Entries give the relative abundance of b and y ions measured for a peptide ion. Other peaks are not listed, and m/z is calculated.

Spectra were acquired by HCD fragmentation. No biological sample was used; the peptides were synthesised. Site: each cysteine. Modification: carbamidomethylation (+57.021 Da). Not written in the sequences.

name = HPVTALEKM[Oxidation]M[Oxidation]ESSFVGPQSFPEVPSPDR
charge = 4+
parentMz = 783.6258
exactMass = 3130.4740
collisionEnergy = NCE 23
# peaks
(175.119,9) [y1]  (235.119,5) [b2]  (286.145,4) [y5²⁺]  (448.727,30) [y8²⁺]  (474.231,5) [y4]  (571.283,32) [y5]  (619.356,4) [b6]  (625.299,4) [b17³⁺]  (670.352,5) [y6]  (696.996,14) [b19³⁺]
(748.399,9) [b7]  (756.378,4) [y14²⁺]  (799.394,6) [y7]  (810.873,11) [b14²⁺]  (860.408,31) [b15²⁺]  (888.918,20) [b16²⁺]  (896.447,100) [y8]  (1001.474,4) [b18²⁺]  (1043.516,5) [y9]  (1044.990,4) [b19²⁺]
(1118.524,5) [b20²⁺]  (1130.548,7) [y10]

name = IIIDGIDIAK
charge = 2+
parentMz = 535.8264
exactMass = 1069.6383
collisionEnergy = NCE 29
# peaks
(147.113,3) [y1]  (218.150,2) [y2]  (227.175,52) [b2]  (331.234,3) [y3]  (340.259,2) [b3]  (422.742,5) [y8²⁺]  (446.261,4) [y4]  (455.286,1) [b4]  (479.284,2) [y9²⁺]  (512.308,1) [b5]
(559.345,1) [y5]  (616.366,16) [y6]  (731.393,31) [y7]  (740.419,1) [b7]  (844.477,100) [y8]  (957.562,10) [y9]

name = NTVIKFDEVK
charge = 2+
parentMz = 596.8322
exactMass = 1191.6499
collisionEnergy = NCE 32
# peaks
(147.113,44) [y1]  (216.098,68) [b2]  (246.181,54) [y2]  (315.166,44) [b3]  (375.224,11) [y3]  (383.211,4) [y6²⁺]  (428.250,15) [b4]  (439.753,6) [y7²⁺]  (489.287,32) [y8²⁺]  (490.251,8) [y4]
(539.811,24) [y9²⁺]  (637.319,44) [y5]  (703.414,6) [b6]  (765.414,67) [y6]  (818.441,11) [b7]  (878.498,100) [y7]  (947.483,23) [b8]  (977.567,52) [y8]  (1046.552,7) [b9]  (1078.614,3) [y9]

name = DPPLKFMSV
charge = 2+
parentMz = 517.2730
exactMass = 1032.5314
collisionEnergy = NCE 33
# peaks
(118.086,36) [y1]  (205.118,74) [y2]  (213.087,70) [b2]  (310.140,22) [b3]  (336.159,4) [y3]  (349.697,1) [b6²⁺]  (411.233,35) [y7²⁺]  (423.224,9) [b4]  (458.733,1) [b8²⁺]  (459.760,38) [y8²⁺]
(483.227,4) [y4]  (551.319,3) [b5]  (611.322,42) [y5]  (698.387,10) [b6]  (724.406,18) [y6]  (821.459,100) [y7]  (829.428,9) [b7]  (916.460,6) [b8]  (918.512,1) [y8]

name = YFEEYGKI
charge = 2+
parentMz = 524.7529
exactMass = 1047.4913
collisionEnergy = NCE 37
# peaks
(132.102,17) [y1]  (260.197,87) [y2]  (311.139,48) [b2]  (317.218,100) [y3]  (440.182,12) [b3]  (480.282,88) [y4]  (569.224,11) [b4]  (609.324,30) [y5]  (738.367,58) [y6]  (885.435,33) [y7]

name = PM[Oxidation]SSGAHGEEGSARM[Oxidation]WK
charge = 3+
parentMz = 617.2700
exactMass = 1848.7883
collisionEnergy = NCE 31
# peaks
(147.113,12) [y1]  (245.095,41) [b2]  (342.642,11) [b7²⁺]  (371.153,11) [b8²⁺]  (426.213,8) [y7²⁺]  (435.674,23) [b9²⁺]  (500.195,8) [b10²⁺]  (583.767,11) [y10²⁺]  (652.296,6) [y11²⁺]  (716.325,21) [y13²⁺]
(759.841,25) [y14²⁺]  (803.357,100) [y15²⁺]  (876.875,42) [y16²⁺]

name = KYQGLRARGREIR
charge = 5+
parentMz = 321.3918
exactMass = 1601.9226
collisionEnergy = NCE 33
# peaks
(175.119,36) [y1]  (286.507,7) [y7³⁺]  (287.177,4) [y4²⁺]  (288.203,44) [y2]  (292.166,2) [b2]  (315.688,12) [y5²⁺]  (325.195,1) [b8³⁺]  (338.541,2) [y8³⁺]  (376.235,6) [y9³⁺]  (393.738,1) [y6²⁺]
(395.243,71) [y10³⁺]  (417.246,14) [y3]  (429.257,4) [y7²⁺]  (437.929,100) [y11³⁺]  (439.250,2) [b11³⁺]  (492.283,2) [y12³⁺]  (630.368,2) [y5]

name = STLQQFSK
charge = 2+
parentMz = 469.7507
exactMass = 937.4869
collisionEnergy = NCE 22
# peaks
(147.113,37) [y1]  (189.087,68) [b2]  (234.145,21) [y2]  (375.711,71) [y6²⁺]  (381.213,15) [y3]  (426.235,22) [y7²⁺]  (509.272,31) [y4]  (637.330,76) [y5]  (750.414,100) [y6]

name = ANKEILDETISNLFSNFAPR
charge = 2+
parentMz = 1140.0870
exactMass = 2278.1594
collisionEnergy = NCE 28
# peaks
(175.119,4) [y1]  (272.172,79) [y2]  (314.182,23) [b3]  (343.209,42) [y3]  (443.225,60) [b4]  (490.277,14) [y4]  (556.309,85) [b5]  (604.320,20) [y5]  (669.393,59) [b6]  (691.352,59) [y6]
(784.420,48) [b7]  (838.421,53) [y7]  (838.430,53) [b15²⁺]  (895.452,3) [b16²⁺]  (913.463,31) [b8]  (951.505,25) [y8]  (1014.510,32) [b9]  (1047.547,22) [y18²⁺]  (1065.548,38) [y9]  (1104.568,4) [y19²⁺]
(1127.594,31) [b10]  (1152.580,100) [y10]  (1214.626,11) [b11]  (1265.664,40) [y11]  (1328.669,9) [b12]  (1366.711,42) [y12]  (1441.753,12) [b13]  (1495.754,37) [y13]  (1588.822,10) [b14]  (1610.781,41) [y14]
(1723.865,22) [y15]